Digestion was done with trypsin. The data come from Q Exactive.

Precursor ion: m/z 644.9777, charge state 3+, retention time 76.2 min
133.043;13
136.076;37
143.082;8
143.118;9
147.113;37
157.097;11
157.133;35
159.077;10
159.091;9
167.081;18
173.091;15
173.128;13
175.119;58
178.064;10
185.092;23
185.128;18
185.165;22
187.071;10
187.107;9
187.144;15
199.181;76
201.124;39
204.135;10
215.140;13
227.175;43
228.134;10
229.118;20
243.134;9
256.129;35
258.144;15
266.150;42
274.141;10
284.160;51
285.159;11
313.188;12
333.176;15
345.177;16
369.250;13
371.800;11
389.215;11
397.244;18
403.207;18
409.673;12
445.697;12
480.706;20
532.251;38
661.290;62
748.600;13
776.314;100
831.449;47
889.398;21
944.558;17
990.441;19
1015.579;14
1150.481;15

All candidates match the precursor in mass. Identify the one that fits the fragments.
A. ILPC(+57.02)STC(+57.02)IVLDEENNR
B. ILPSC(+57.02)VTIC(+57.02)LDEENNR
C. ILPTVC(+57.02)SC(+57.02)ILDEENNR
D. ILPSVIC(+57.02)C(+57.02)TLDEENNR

Best fit: D
Matches among the b and y ions: 7 for A, 7 for B, 7 for C and 9 for D.

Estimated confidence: almost certain
Ion assignments: 175.119 y1, 403.207 y3, 532.251 y4, 661.290 y5, 776.314 y6, 889.398 y7, 990.441 y8, 1150.481 y9, 227.175 b2, 199.181 a2, 266.150 int(PSV-H2O), 284.160 int(PSV), 397.244 int(LPSV), 133.043 imm. C(cam)